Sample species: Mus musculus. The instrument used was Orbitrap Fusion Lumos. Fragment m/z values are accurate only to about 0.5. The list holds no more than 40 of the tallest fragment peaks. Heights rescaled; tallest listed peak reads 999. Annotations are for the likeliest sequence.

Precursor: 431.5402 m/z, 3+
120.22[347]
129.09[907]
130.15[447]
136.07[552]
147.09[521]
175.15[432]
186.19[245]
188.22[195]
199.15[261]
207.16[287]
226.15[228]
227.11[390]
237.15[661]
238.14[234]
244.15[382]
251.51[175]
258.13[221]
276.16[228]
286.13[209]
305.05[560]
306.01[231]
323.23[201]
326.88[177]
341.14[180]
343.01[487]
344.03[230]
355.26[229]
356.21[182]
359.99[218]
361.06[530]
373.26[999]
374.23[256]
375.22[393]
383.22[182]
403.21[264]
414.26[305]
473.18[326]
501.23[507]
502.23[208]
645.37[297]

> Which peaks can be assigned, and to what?
147.09 -> y1 +K; 276.16 -> y2 +E; 373.26 -> y3 +P; 645.37 -> y6 +SGK; 323.23 -> y6^2; 305.05 -> b2 +HS[+79.9663]; 129.09 -> y1-H2O; 258.13 -> y2-H2O; 207.16 -> b2-H3PO4; 403.21 -> b4-H3PO4; 501.23 -> b4 or y4; 120.22 -> imm. F; 374.23 -> y3 iso1

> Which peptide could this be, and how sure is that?
HS[+79.9663]PVFSGKPEK
Certainty: confident, 99%
Alternatives: none in contention

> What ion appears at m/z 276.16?
mz=276.16; ion=y2; description=the last 2 residues (EK), charge 1+

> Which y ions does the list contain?
y1, y2, y3 and y6.

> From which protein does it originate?
Ankyrin-2 (Ank2, Q8C8R3), residues 1827 to 1837.

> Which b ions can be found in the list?
b2.